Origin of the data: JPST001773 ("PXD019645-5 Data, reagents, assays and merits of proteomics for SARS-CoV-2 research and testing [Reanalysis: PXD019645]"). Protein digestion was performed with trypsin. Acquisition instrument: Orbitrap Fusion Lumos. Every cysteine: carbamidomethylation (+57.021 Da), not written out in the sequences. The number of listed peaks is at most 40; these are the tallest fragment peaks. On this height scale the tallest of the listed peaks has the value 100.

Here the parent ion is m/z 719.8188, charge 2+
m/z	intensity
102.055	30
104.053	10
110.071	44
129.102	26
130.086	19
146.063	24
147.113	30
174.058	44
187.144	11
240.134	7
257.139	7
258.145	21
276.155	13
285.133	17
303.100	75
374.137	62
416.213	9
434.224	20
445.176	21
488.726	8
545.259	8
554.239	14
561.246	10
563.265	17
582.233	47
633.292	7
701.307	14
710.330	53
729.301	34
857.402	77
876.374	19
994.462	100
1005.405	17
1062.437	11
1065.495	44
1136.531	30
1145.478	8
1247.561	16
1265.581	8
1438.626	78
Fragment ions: {"y1": 147.113, "y2": 276.155, "y4": 434.224, "y5": 563.265, "y6": 710.330, "y7": 857.402, "y8": 994.462, "y9": 1065.495, "y10": 1136.531, "y11": 1265.581, "y11^2+": 633.292, "b1": 174.058, "b2": 303.100, "b3": 374.137, "b4": 445.176, "b5": 582.233, "b6": 729.301, "b7": 876.374, "b8": 1005.405, "b9": 1062.437, "y1-H2O": 129.102, "y1-NH3": 130.086, "y2-H2O": 258.145, "y4-H2O": 416.213, "y5-H2O": 545.259, "y8-H2O^2+": 488.726, "y11-H2O": 1247.561, "b10-H2O": 1145.478, "a1": 146.063, "a5": 554.239, "a6": 701.307, "precursor": 1438.626, "internal HF-CO": 257.139, "internal HF": 285.133, "internal HFFE": 561.246, "imm(E)": 102.055, "imm(M)": 104.053, "imm(H)": 110.071}
Likeliest peptide: (+42.01)-MEAAHFFEGTEK (confident)
Precursor error: -0.3 ppm; Explained intensity: 98%; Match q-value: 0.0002; Neutral mass: 1437.623 Da